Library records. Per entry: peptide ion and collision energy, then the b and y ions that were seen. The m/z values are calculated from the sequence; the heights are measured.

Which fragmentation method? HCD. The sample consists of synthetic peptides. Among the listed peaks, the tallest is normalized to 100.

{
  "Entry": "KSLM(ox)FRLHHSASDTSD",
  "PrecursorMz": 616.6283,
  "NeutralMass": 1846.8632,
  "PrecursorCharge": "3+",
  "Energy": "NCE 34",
  "data": [[134.045,73,"y_1"],[216.134,3,"b_2"],[221.077,100,"y_2"],[322.124,6,"y_3"],[329.218,3,"b_3"],[515.287,9,"b_8(2+)"],[583.816,18,"b_9(2+)"],[623.322,2,"b_5"],[627.332,13,"b_10(2+)"],[662.851,13,"b_11(2+)"],[706.367,6,"b_12(2+)"],[763.880,51,"b_13(2+)"],[814.404,15,"b_14(2+)"],[857.920,3,"b_15(2+)"],[860.391,6,"y_15(2+)"],[1029.566,7,"b_8"]]
}

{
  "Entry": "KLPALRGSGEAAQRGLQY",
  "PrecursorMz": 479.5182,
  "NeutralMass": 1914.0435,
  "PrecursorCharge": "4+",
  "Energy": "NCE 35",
  "data": [[182.081,100,"y_1"],[242.186,32,"b_2"],[310.140,3,"y_2"],[418.225,4,"y_7(2+)"],[440.772,9,"b_9(2+)"],[498.283,8,"b_15(3+)"],[505.293,19,"b_10(2+)"],[535.978,6,"b_16(3+)"],[540.812,16,"b_11(2+)"],[576.330,1,"b_12(2+)"],[578.664,2,"b_17(3+)"],[636.346,4,"y_5"],[640.359,2,"b_13(2+)"],[764.405,6,"y_6"],[803.463,14,"b_16(2+)"],[835.442,2,"y_7"],[1009.579,1,"b_10"]]
}

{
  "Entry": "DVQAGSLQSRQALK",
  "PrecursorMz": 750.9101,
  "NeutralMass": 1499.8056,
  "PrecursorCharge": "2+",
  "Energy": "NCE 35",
  "data": [[147.113,36,"y_1"],[215.103,55,"b_2"],[260.197,22,"y_2"],[331.234,7,"y_3"],[343.161,75,"b_3"],[414.198,19,"b_4"],[415.746,3,"y_7(2+)"],[459.293,5,"y_4"],[471.220,8,"b_5"],[472.288,3,"y_8(2+)"],[515.804,5,"y_9(2+)"],[544.315,13,"y_10(2+)"],[558.252,5,"b_6"],[579.833,25,"y_11(2+)"],[615.394,9,"y_5"],[643.862,36,"y_12(2+)"],[693.397,12,"y_13(2+)"],[702.426,29,"y_6"],[830.484,36,"y_7"],[943.568,28,"y_8"],[1030.600,42,"y_9"],[1042.528,7,"b_10"],[1087.622,100,"y_10"],[1158.659,96,"y_11"],[1170.586,5,"b_11"],[1241.623,11,"b_12"],[1286.718,15,"y_12"],[1354.707,9,"b_13"]]
}